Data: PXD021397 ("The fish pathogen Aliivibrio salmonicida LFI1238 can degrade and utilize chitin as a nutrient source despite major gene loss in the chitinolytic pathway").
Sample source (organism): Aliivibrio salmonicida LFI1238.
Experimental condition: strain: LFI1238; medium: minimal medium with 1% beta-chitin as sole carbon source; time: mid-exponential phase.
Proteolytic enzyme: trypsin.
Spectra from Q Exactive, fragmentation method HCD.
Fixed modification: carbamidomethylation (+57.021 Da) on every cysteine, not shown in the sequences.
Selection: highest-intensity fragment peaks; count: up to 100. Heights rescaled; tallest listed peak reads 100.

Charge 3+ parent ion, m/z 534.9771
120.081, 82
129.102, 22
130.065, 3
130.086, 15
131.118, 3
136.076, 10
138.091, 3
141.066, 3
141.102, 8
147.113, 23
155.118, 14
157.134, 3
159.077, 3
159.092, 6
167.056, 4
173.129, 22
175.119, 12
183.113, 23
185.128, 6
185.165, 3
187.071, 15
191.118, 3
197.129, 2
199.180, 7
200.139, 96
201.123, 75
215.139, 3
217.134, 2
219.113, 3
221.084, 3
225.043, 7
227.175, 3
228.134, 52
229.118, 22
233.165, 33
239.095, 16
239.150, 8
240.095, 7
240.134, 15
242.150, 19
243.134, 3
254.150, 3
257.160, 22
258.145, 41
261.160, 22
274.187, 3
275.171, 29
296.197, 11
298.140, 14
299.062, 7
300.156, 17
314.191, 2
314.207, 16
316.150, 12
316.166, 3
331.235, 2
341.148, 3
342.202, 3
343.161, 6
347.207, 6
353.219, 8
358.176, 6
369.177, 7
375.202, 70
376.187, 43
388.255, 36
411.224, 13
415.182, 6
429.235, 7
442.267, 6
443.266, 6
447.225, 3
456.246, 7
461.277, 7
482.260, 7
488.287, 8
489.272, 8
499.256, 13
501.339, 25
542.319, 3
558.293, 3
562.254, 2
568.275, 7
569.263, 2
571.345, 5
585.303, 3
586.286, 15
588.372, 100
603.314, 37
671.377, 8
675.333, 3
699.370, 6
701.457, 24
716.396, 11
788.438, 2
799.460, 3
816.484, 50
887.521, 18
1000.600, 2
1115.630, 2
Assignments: 147.11 -> y1; 275.17 -> y2; 138.09 -> y2^2; 388.26 -> y3; 501.34 -> y4; 588.37 -> y5; 701.46 -> y6; 816.48 -> y7; 887.52 -> y8; 1000.60 -> y9; 1115.63 -> y10; 228.13 -> b2; 375.20 -> b3; 488.29 -> b4; 603.31 -> b5; 716.40 -> b6; 129.10 -> y1-H2O; 130.09 -> y1-NH3; 257.16 -> y2-H2O; 258.15 -> y2-NH3; 571.35 -> y5-NH3; 799.46 -> y7-NH3; 358.18 -> b3-NH3; 585.30 -> b5-H2O; 586.29 -> b5-NH3; 699.37 -> b6-NH3; 200.14 -> a2; 347.21 -> a3; 157.13 -> int(IA-CO); 159.08 -> int(AD-CO); 173.13 -> int(IS-CO); 183.11 -> int(IS-H2O); 185.13 -> int(IA); 187.07 -> int(AD); 199.18 -> int(LL-CO); 201.12 -> int(IS); 227.18 -> int(LL); 229.12 -> int(LD); 233.17 -> int(LF-CO); 242.15 -> int(LQ); 261.16 -> int(LF); 296.20 -> int(ISL-H2O); 298.14 -> int(DIS-H2O); 300.16 -> int(DIA); 314.21 -> int(ISL); 316.15 -> int(DIS); 342.20 -> int(LDI); 376.19 -> int(FLD); 415.18 -> int(DIAD); 429.24 -> int(DISL); 442.27 -> int(SLLQ); 489.27 -> int(LFLD); 120.08 -> immonium F
First choice: NLFLDIADISLLQK
Estimated probability: 99%
Other candidates: n/a
Modifications: none
Precursor mass error: +4.1 ppm
Share of listed intensity explained: 82%
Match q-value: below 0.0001
Precursor neutral mass: 1601.909 Da